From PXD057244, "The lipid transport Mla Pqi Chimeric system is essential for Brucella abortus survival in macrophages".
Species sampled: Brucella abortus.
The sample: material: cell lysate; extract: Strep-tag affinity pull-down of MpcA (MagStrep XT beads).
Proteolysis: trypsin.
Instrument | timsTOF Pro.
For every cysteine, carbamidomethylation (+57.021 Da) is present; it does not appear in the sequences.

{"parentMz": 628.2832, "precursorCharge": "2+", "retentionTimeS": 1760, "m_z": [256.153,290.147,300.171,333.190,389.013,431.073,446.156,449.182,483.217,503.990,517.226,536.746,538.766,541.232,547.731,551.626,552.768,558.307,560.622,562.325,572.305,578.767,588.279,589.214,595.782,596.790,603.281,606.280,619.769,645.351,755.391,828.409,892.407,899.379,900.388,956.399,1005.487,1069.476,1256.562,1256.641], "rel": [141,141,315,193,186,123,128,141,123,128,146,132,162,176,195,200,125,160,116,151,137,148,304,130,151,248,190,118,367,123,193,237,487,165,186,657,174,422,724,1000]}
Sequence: WLGGM(ox)M(ox)TNWK
Conf.: 0.90
PTMs: oxidation on M5 and oxidation on M6
Theoretical neutral mass: 1254.5526 Da
Precursor error: -0.6 ppm
Bond coverage: 4 of 9
Source protein: Small ribosomal subunit protein uS2 (rpsB, Q57CX7)
Location: 98-107
Species: Brucella abortus
Neutral mass: 1254.552 Da
Stretches of unproven order: G4-N8, W9-K10
Identified fragments:
300.171,b(2)
333.190,y(2)
619.769,p-NH3++
899.379,y(7)
900.388,y(7) isotope
956.399,y(8)
1005.487,y(9)-CH4SO
1069.476,y(9)